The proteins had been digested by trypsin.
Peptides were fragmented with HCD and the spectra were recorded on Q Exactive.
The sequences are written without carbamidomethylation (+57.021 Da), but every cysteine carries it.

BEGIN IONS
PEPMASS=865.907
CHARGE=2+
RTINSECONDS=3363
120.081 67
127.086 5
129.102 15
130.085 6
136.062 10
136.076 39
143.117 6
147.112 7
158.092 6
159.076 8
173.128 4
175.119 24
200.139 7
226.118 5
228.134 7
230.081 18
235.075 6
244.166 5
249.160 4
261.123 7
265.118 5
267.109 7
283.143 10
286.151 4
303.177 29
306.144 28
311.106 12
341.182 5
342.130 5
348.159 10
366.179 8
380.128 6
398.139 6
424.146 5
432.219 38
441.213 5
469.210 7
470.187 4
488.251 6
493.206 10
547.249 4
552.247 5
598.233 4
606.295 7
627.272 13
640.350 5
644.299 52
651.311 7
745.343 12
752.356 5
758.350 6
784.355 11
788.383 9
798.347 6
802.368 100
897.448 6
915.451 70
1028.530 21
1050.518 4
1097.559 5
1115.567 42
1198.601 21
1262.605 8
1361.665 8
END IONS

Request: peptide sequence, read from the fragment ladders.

Precursor record: m/z 865.907 | charge 2+ | neutral mass 1729.799 Da.

y ladder from the C-terminus, baseline water + proton = 19.018:
y1 175.119: +156.101 = R
y2 303.177: +128.058 = Q
y3 432.219: +129.042 = E
y4 547.249: +115.030 = D
y5 644.299: +97.050 = P
y6 745.343: +101.044 = T
y7 802.368: +57.025 = G
y8 915.451: +113.083 = L/I
y9 1028.530: +113.079 = L/I
y10 1115.567: +87.037 = S
y11 1262.605: +147.038 = M(+15.99)
From: last y ion; to: whole peptide (MH+); difference: 468.20 = a gap, not read here

b series, N-terminal residue first, counted from a proton (1.007):
b2 159.076: +158.069 = a gap that fits A + S, or G + T (order open)
b3 306.144: +147.068 = F
b4 469.210: +163.066 = Y

From these steps alone: [158.069]FYM[+15.9949]SLLGTPDEQR. L = Leu or Ile.

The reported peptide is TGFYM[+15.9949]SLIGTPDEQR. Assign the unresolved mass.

TG accounts for the 158.069 gap (calc. 158.069).
Its calculated mass is 1729.798 Da, and the precursor gives 1729.799.

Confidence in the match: firm
Ions assigned:
  175.119 y1
  303.177 y2
  432.219 y3
  547.249 y4
  644.299 y5
  745.343 y6
  802.368 y7
  915.451 y8
  1028.530 y9
  1115.567 y10
  1262.605 y11
  159.076 b2
  306.144 b3
  469.210 b4
  158.092 y1-NH3
  286.151 y2-NH3
  627.272 y5-NH3
  784.355 y7-H2O
  897.448 y8-H2O
  1097.559 y10-H2O
  1198.601 y11-CH4SO
  1361.665 y12-CH4SO
  552.247 b5-CH4SO
  598.233 b5-H2O
  752.356 b7-CH4SO
  798.347 b7-H2O
  441.213 a4
  235.075 int M[+15.9949]S
  311.106 int YM[+15.9949]
  342.130 int PDE
  348.159 int M[+15.9949]SL
  380.128 int YM[+15.9949]S-H2O
  398.139 int YM[+15.9949]S
  470.187 int PDEQ
  120.081 imm. F
  136.076 imm. Y